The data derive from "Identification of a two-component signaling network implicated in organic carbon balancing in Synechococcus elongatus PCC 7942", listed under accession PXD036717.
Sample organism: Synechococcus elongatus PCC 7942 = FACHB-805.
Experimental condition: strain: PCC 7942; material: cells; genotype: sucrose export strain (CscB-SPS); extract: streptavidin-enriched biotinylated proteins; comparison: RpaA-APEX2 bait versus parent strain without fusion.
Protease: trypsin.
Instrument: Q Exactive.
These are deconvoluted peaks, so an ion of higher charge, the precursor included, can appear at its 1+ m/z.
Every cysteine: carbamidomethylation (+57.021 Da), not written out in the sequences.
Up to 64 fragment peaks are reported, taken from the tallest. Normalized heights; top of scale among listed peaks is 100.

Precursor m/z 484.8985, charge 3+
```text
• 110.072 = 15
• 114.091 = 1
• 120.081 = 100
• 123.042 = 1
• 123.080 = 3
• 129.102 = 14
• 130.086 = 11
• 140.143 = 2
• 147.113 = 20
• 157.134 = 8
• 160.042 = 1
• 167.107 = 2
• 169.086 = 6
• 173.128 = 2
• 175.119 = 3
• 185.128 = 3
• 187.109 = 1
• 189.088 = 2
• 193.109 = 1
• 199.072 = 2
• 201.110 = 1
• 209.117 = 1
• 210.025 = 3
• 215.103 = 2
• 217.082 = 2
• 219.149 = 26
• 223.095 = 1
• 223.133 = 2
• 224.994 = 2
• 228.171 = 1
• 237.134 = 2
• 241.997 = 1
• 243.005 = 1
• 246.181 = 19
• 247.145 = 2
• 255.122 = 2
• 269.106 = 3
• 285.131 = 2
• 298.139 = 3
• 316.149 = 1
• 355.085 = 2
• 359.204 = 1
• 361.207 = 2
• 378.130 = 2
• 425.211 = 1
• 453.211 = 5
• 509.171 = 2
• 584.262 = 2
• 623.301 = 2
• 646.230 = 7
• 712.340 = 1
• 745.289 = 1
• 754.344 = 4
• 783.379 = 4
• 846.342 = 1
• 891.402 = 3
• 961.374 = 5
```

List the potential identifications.
FVDTVHMFDDVK, 99%

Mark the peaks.
120.081 [immonium F], 219.149 [a2], 147.113 [y1], 246.181 [y2], 110.072 [immonium H], 129.102 [y1-H2O], 130.086 [y1-NH3], 453.211 [int DTVH], 754.344 [y6], 269.106 [int HM], 891.402 [y7], 298.139 [int VDT-H2O], 247.145 [b2], 217.082 [int DT], 189.088 [int DT-CO], 361.207 [y3], 623.301 [y5], 509.171 [int MFDD], 199.072 [int DT-H2O], 378.130 [int FDD], 237.134 [int VH], 215.103 [int VD], 187.109 [int VD-CO], 228.171 [y2-H2O], 316.149 [int VDT]